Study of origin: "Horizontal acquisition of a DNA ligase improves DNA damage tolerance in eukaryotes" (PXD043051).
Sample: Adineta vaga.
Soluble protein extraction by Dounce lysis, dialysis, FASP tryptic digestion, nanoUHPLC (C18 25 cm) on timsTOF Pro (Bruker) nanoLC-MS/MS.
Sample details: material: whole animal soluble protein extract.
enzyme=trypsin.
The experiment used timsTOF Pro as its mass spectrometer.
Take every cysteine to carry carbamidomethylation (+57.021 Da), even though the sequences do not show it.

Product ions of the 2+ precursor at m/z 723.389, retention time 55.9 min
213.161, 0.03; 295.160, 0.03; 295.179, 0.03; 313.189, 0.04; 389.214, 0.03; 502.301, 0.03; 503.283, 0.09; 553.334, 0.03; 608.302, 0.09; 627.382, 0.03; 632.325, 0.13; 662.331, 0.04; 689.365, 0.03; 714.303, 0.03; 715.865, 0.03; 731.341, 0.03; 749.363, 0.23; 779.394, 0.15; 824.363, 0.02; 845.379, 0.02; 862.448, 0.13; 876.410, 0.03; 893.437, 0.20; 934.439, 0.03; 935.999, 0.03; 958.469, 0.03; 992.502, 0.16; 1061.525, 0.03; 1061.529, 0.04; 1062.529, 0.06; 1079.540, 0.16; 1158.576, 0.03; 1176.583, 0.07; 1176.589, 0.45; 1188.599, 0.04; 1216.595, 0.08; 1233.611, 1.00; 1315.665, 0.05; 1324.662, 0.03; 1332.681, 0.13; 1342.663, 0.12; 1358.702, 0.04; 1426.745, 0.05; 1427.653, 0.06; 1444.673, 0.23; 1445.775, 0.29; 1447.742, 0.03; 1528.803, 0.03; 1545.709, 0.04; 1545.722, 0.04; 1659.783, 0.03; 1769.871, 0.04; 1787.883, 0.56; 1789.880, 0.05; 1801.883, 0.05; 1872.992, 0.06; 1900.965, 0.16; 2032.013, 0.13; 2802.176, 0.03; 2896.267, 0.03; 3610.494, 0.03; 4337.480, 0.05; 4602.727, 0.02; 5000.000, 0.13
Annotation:
  213.161 b2
  503.283 y4
  553.334 b6
  608.302 y11-H2O++
  632.325 y5
  779.394 y6
  876.410 y7-NH3
  893.437 y7
  992.502 y8
  1061.525 y9-H2O
  1079.540 y9
  1158.576 y10-H2O
  1176.589 y10
  1216.595 y11-NH3
  1233.611 y11
  1315.665 y12-NH3
  1332.681 y12
Match: LVGPSVNFENIEK
Estimated probability: 99%
Mods: none; Elemental formula: C65H104N16O21; Calculated monoisotopic mass: 1444.7562 Da; Share of listed intensity explained: 46%; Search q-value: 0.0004; Observed mass: 1444.763 Da; Order not fixed by the main ion series: N10-K13